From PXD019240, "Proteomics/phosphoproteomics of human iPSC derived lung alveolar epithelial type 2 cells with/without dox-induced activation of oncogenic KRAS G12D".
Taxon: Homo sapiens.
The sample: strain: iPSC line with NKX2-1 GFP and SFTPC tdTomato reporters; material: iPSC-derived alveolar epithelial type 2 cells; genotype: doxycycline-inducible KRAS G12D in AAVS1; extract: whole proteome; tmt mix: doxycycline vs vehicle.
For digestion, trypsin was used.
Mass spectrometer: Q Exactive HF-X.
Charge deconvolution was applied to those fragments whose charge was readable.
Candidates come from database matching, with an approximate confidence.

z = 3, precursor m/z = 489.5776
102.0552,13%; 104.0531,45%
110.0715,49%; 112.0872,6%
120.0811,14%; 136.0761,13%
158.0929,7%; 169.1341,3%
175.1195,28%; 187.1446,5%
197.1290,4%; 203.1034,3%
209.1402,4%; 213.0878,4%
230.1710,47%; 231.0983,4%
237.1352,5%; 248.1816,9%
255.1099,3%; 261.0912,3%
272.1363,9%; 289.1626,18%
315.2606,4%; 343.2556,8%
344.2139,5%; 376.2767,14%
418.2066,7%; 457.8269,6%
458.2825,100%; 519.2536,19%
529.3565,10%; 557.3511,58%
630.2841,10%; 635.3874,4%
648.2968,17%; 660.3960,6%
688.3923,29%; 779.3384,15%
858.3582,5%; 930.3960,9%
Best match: [TMT6plex]-LDVMMETENR
Conf.: confident, 99%
Other candidates: none
Modifications: a TMT 6/10/11-plex tag on the N-terminus
Chemical formula: C57[13C]4H104N15[15N]O21S2
Calculated monoisotopic mass: 1465.7108 Da
Precursor error: +0.1 ppm
Share of listed intensity explained: 76%
Backbone bonds with an ion: 9 of 9
Protein: Lysosomal alpha-glucosidase (GAA, P10253)
Protein positions: 169-178
Order not fixed by the main ion series: none
Peak identities: 102.0552 immonium E; 104.0531 immonium M; 112.0872 immonium R-NH3; 158.0929 y1-NH3; 175.1195 y1; 203.1034 internal ET-CO; 213.0878 internal ET-H2O; 230.1710 intact tag; 231.0983 internal ET; 261.0912 internal ME; 272.1363 y2-NH3; 289.1626 y2; 315.2606 a1; 343.2556 b1; 418.2066 y3; 458.2825 b2; 519.2536 y4; 529.3565 a3; 557.3511 b3; 630.2841 y5-H2O; 648.2968 y5; 660.3960 a4; 688.3923 b4; 779.3384 y6